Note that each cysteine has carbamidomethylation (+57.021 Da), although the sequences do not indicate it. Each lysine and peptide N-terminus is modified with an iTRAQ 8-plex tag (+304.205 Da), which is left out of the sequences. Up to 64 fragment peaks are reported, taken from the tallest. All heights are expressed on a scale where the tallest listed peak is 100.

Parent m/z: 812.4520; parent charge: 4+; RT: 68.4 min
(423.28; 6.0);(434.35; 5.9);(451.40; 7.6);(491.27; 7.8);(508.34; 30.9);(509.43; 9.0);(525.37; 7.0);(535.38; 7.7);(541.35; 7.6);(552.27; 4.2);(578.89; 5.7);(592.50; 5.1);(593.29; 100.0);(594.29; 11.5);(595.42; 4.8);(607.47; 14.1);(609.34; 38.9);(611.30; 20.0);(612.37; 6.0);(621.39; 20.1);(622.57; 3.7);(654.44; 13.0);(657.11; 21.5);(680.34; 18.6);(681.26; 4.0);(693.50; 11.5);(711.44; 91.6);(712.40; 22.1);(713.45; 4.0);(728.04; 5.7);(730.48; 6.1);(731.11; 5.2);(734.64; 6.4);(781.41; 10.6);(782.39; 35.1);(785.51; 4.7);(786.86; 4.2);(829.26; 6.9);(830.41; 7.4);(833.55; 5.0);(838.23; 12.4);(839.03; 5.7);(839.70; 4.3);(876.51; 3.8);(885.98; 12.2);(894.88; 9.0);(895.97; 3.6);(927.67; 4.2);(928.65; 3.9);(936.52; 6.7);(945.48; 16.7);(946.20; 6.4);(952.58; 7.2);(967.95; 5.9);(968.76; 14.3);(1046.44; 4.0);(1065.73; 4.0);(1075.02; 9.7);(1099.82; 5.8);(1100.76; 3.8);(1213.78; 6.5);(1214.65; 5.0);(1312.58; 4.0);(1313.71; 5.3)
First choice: YVW[Dioxidation]AATAGGVFQSITPAEIDVIIGK
Assignment confidence: 85%
Next best: -
Share of listed intensity explained: 29%
Source protein: Profilin-2 (Pfn2, Q9EPC6)
Order not fixed by the main ion series: Y1-A5, T6-A7, F11-Q12, I14-T15, P16-D20
Annotated peaks:
451.40,y1
491.27,y2-NH3
508.34,y2
509.43,y2 M+1
607.47,b9++
621.39,y3
622.57,y3 M+1
657.11,b10++
680.34,y10++
734.64,y4
830.41,y13++
833.55,y5
838.23,b13++
894.88,y14++ or b14++
927.67,b5
945.48,b15++
1075.02,y18++
1213.78,b9
1214.65,b9 M+1
1312.58,b10
1313.71,b22++

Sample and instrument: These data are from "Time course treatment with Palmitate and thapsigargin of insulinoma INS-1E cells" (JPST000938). Sample: Rattus rattus. The proteins had been digested by trypsin. For these measurements the instrument was LTQ Orbitrap Velos and fragmentation was done by CID. The fragment scans are low resolution (about ±0.5 m/z).